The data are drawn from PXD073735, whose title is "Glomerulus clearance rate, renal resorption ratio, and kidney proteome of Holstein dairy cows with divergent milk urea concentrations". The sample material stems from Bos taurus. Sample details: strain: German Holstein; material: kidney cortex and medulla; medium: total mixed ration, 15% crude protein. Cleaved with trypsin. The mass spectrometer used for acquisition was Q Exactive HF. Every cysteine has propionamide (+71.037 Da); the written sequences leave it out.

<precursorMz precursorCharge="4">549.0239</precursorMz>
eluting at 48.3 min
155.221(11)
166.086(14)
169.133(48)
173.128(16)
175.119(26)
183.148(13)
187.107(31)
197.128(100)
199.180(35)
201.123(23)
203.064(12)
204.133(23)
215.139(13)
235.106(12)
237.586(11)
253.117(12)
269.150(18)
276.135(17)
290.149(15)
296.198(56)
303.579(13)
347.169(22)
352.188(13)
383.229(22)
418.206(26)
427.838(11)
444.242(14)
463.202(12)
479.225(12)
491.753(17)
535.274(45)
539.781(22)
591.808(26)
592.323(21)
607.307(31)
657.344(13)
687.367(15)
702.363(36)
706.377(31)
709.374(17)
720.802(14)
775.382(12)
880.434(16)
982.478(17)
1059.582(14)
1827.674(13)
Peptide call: KSDIYVCMISSAHNVAAQGK - almost certain
Mods: only the fixed ones
Monoisotopic mass: 2192.0718 Da
Matched intensity: 27%
Bond coverage: 10 of 19
Protein: Rab GDP dissociation inhibitor beta (GDI2, P50397)
Protein positions: 329-348
Organism: Bos taurus
Assigned peaks: 166.086 = b3++, 187.107 = y2-NH3, 204.133 = y2, 444.242 = b4, 491.753 = y10++, 535.274 = y11++, 591.808 = y12++, 607.307 = b5, 657.344 = y13++, 687.367 = y7, 706.377 = b6, 880.434 = b7